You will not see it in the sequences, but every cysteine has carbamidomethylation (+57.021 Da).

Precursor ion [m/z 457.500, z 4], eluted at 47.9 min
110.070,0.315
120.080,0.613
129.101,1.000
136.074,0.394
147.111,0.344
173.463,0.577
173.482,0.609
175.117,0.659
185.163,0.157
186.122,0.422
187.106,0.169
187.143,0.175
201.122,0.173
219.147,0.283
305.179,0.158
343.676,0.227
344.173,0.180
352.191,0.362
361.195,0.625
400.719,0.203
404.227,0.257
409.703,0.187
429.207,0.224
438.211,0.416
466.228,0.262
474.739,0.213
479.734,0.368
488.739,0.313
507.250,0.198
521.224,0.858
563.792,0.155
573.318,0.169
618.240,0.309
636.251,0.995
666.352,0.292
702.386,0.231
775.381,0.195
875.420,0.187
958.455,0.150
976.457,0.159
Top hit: AGKFPSLLTHNENLGTK (highly likely)
Formula: C81H131N23O25; Calculated monoisotopic mass: 1825.9686 Da; Cleavages seen: 6 of 16; Species: Labeo rohita; Observed mass: 1825.971 Da
Assigned peaks: 110.070 imm H, 120.080 b3-H2O^2+, 129.101 y1-H2O, 147.111 y1, 201.122 y4-NH3^2+, 305.179 y3, 404.227 b4, 507.250 y9^2+, 563.792 y10^2+, 775.381 y7

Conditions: The sample was sourced from Labeo rohita. Experimental condition: material: intestine tissue; treatment: vehicle (PBS injection); time: 48 hours post infection. The digestion used trypsin. Acquisition: HCD on Orbitrap Fusion.